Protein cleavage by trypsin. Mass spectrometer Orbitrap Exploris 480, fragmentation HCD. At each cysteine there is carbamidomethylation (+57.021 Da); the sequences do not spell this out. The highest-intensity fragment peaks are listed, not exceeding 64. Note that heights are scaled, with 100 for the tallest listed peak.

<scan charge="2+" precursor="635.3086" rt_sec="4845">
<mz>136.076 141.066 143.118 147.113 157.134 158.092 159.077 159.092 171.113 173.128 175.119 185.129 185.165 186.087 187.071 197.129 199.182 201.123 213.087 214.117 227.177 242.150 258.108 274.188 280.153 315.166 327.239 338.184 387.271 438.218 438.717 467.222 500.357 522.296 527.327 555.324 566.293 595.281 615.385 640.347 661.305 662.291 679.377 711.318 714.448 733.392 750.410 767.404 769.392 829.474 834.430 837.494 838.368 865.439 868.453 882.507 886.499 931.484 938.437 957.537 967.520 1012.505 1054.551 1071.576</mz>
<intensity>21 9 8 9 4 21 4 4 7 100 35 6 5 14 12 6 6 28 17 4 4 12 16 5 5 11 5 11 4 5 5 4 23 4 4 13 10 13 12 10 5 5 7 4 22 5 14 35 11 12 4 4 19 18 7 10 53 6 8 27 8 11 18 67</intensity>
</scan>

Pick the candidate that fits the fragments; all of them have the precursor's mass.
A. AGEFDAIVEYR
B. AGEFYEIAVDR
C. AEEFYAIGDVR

The answer is A. The b and y ions that match come to 9 for A, 4 for B and 2 for C.

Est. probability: 0.99
Peak annotations:
  175.12 y1
  338.18 y2
  467.22 y3
  566.29 y4
  679.38 y5
  750.41 y6
  865.44 y7
  1012.51 y8
  258.11 b3
  158.09 y1-17
  733.39 y6-17
  136.08 immonium Y